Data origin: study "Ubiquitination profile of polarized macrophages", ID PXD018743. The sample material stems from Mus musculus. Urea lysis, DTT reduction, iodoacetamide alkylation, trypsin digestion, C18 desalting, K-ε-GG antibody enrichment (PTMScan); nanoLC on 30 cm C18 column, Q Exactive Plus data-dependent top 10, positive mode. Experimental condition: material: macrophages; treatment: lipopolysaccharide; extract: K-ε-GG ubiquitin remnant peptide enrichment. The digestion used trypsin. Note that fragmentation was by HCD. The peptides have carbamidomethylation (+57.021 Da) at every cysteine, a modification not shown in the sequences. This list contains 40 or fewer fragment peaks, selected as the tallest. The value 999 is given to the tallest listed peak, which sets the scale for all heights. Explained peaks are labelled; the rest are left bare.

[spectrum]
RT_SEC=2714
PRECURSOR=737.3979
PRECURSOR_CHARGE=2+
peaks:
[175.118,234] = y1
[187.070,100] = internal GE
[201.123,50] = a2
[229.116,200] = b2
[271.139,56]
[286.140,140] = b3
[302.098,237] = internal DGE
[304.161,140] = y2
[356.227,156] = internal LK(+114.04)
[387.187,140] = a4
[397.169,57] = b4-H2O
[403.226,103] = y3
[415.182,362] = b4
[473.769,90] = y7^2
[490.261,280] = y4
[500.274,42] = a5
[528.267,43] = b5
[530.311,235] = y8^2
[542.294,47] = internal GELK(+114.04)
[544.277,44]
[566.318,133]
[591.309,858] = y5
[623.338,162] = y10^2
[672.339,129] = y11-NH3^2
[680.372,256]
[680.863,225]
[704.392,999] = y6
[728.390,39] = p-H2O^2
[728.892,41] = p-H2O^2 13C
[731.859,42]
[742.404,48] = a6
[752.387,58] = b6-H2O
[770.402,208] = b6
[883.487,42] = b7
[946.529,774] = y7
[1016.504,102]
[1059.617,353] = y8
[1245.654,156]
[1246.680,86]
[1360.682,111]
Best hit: IDGELK(+114.04)ITSVER
Match confidence: almost certain
Chemical formula: C62H108N18O23
Mass error: -1.5 ppm
Explained intensity: 84%
Bond coverage: 10 of 11
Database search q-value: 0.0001
Protein match: Proto-oncogene vav (Vav1, P27870)
Position in protein: 405-416
Measured neutral mass: 1472.781 Da